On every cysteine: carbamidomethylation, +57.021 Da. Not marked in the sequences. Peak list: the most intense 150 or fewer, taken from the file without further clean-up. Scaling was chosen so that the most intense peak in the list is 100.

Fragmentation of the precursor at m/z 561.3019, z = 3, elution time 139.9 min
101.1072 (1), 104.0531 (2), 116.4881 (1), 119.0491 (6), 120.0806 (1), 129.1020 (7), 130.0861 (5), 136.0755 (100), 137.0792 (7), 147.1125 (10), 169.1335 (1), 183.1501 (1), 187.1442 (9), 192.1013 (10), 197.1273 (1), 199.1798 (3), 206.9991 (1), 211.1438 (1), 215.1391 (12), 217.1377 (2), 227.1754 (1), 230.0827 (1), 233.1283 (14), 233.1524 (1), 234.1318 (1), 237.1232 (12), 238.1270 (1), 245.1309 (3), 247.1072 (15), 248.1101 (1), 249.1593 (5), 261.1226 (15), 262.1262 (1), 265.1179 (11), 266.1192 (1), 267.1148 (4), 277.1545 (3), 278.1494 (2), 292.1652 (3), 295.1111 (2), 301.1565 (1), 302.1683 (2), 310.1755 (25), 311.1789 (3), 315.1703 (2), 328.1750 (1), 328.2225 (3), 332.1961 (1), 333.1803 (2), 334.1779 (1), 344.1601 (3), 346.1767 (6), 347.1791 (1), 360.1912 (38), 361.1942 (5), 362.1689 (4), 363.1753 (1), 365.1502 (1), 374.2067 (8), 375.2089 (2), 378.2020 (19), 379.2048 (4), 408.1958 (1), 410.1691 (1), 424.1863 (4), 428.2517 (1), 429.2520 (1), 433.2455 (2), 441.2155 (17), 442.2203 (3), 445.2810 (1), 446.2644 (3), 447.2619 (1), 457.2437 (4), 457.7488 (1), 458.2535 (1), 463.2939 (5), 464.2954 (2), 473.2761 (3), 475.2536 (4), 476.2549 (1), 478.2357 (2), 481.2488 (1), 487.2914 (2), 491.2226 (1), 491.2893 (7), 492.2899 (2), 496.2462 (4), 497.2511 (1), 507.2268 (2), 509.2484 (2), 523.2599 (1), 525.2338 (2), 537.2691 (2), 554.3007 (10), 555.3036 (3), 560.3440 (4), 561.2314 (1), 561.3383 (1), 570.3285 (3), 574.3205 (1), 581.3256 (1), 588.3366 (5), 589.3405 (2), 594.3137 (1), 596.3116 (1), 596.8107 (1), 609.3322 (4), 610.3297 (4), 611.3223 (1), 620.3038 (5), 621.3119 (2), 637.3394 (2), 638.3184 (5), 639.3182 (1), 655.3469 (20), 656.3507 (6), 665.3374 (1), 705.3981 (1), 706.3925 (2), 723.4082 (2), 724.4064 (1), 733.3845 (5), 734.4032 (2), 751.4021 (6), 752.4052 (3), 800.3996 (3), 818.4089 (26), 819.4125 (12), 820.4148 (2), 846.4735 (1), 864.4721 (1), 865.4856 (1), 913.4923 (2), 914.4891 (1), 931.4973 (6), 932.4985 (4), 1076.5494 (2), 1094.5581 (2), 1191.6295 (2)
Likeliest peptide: YTLLPYLYTLMYK
Est. probability: 99%
Chemical formula: C84H124N14O20S | Precursor error: +0.1 ppm | Backbone bonds with an ion: 11 of 12 | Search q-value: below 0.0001
Fragment annotation: [(136.0755, "immonium Y"), (360.1912, "b3-H2O"), (818.4089, "y6"), (310.1755, "y2"), (655.3469, "y5"), (378.2020, "b3"), (441.2155, "y3"), (261.1226, "internal-PY"), (247.1072, "b2-H2O"), (233.1283, "internal-PY-CO"), (819.4125, "y6 13C"), (215.1391, "internal-TL"), (237.1232, "a2"), (265.1179, "b2"), (554.3007, "y4"), (147.1125, "y1"), (187.1442, "internal-TL-CO"), (374.2067, "internal-LPY"), (491.2893, "b4"), (129.1020, "y1-H2O"), (137.0792, "immonium Y 13C"), (931.4973, "y7"), (346.1767, "internal-TLM"), (656.3507, "y5 13C"), (751.4021, "b6"), (463.2939, "a4"), (249.1593, "internal-YL-CO"), (361.1942, "b3-H2O 13C"), (733.3845, "b6-H2O"), (638.3184, "y5-NH3"), (130.0861, "y1-NH3"), (588.3366, "b5"), (932.4985, "y7 13C"), (379.2048, "b3 13C"), (457.2437, "y7-H2O 2+"), (267.1148, "internal-MY-CO"), (424.1863, "y3-NH3"), (560.3440, "a5"), (311.1789, "y2 13C"), (199.1798, "internal-LL-CO"), (245.1309, "internal-LM"), (473.2761, "b4-H2O"), (277.1545, "internal-YL"), (292.1652, "y2-H2O"), (555.3036, "y4 13C"), (800.3996, "y6-H2O"), (328.2225, "internal-TLL"), (442.2203, "y3 13C"), (570.3285, "b5-H2O"), (752.4052, "b6 13C"), (492.2899, "b4 13C"), (537.2691, "y4-NH3"), (723.4082, "a6"), (375.2089, "internal-LPY 13C"), (1094.5581, "y8"), (589.3405, "b5 13C"), (104.0531, "immonium M"), (913.4923, "y7-H2O"), (295.1111, "internal-MY"), (820.4148, "y6 13C2"), (217.1377, "internal-LM-CO"), (487.2914, "internal-LLPY"), (464.2954, "a4 13C"), (1076.5494, "y8-H2O"), (637.3394, "y5-H2O"), (262.1262, "internal-PY 13C"), (248.1101, "b2-H2O 13C"), (211.1438, "internal-LP"), (639.3182, "y5-NH3 13C"), (238.1270, "a2 13C"), (596.3116, "y9 2+"), (596.8107, "y9 2+ 13C"), (234.1318, "internal-PY-CO 13C"), (197.1273, "internal-TL-H2O"), (914.4891, "y7-H2O 13C"), (227.1754, "internal-LL"), (724.4064, "a6 13C"), (328.1750, "y5 2+"), (347.1791, "internal-TLM 13C"), (846.4735, "b7-H2O"), (457.7488, "y7-H2O 2+ 13C"), (101.1072, "immonium K"), (266.1192, "b2 13C"), (183.1501, "internal-LP-CO"), (408.1958, "internal-LMY")]

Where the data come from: Biological source: Mus musculus. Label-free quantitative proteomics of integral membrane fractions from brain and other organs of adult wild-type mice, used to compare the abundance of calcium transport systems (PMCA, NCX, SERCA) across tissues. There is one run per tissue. Sample conditions: genotype: wild type; material: intestine; extract: integral membrane fraction (carbonate-extracted); time: adult. Digestion: trypsin.